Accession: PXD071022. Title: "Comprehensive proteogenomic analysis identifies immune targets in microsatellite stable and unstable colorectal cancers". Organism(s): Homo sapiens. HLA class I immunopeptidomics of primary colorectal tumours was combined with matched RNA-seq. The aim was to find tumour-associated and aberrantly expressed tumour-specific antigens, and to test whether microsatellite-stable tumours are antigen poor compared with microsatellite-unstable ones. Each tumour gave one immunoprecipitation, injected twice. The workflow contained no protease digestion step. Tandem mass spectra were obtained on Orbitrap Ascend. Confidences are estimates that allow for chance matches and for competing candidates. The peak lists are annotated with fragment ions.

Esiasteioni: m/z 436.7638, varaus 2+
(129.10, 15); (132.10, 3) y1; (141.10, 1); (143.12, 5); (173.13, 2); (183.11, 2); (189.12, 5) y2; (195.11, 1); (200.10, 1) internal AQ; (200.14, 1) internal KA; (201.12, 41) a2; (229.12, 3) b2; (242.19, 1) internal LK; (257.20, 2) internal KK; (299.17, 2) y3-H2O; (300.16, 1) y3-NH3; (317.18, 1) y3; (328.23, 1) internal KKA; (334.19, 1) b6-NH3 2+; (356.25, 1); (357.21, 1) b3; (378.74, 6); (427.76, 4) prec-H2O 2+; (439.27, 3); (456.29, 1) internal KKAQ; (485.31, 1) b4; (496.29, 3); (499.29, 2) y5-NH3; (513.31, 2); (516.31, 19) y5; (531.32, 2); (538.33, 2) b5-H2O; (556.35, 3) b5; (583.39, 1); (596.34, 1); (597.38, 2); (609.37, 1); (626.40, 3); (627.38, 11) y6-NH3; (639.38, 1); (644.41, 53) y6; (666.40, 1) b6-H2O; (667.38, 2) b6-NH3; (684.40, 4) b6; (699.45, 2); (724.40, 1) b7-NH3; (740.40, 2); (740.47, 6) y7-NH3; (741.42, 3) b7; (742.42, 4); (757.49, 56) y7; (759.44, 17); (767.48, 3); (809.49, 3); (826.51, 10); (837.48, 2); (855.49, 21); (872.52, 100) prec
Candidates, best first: {"DLKKAQGI": 0.99}
PTMs: none | Molecular formula: C38H69N11O12 | Theoretical neutral mass: 871.5127 Da | Error: +0.4 ppm | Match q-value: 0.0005 | Source protein: Peptidyl-prolyl cis-trans isomerase D (PPID, Q08752) | Position in protein: 329-336 | Measured neutral mass: 871.513 Da